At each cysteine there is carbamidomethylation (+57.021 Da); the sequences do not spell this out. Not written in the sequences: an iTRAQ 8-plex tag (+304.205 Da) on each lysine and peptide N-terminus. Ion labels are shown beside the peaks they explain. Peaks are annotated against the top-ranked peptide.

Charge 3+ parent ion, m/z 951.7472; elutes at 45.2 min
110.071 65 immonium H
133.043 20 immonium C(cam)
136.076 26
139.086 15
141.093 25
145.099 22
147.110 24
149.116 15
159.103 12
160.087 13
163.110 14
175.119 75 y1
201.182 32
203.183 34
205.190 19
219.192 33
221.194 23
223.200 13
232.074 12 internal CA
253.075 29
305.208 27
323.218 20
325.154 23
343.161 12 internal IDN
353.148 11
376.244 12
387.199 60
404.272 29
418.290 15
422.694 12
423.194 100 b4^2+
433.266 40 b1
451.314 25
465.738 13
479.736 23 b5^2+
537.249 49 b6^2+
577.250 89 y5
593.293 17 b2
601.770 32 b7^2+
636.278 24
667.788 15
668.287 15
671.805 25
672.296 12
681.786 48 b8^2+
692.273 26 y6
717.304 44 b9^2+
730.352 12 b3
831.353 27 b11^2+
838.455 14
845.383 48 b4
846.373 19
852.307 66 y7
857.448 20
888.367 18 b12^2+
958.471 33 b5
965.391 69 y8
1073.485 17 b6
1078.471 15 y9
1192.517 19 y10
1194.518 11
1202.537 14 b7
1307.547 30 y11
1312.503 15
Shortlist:
  QCHDIN(+0.98)ECAIDNLLCDGGQCR: very high
Mods: deamidation on N6; Share of listed intensity explained: 57%; Bond coverage: 17 of 20; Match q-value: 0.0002; From protein: Putative fibrillin-2-like (C7M84_002386, A0A3R7PW33); Residues: 739-759; Species: Penaeus vannamei; Order not shown by the fragments: G17-C20

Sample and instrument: The biological source of the sample is Penaeus vannamei. Recorded for this sample: material: hepatopancreas; treatment: white spot syndrome virus infection; time: 12 h post infection. Proteins were cut into peptides with trypsin. The mass spectrometer used for acquisition was Q Exactive HF.